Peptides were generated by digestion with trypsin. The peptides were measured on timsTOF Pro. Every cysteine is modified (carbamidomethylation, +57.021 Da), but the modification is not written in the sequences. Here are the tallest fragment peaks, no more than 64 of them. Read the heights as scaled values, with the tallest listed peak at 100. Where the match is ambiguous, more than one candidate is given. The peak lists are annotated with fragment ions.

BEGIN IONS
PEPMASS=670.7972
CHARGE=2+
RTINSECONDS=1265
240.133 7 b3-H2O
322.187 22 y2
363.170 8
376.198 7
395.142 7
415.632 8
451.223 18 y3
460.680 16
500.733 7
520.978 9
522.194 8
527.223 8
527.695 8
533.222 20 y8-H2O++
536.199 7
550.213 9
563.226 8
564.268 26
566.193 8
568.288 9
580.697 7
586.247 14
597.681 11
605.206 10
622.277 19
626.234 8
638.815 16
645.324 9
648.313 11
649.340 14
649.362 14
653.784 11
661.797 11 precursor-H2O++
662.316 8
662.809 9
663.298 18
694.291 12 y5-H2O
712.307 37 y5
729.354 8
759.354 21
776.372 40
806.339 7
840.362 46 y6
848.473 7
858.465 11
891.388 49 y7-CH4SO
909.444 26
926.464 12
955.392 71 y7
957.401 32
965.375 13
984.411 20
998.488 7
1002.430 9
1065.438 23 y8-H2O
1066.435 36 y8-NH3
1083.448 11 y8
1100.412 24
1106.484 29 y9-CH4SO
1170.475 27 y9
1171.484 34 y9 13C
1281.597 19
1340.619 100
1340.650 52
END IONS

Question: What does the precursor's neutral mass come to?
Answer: 1339.580 Da. Working: subtract the proton mass 1.00728 from the m/z, then multiply by 2.

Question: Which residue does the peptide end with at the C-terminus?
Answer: Arginine [R].

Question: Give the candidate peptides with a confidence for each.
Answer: GISQDQM(+15.99)NEFR
Estimated confidence: 99%

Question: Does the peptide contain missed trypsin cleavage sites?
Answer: Missed sites: 0.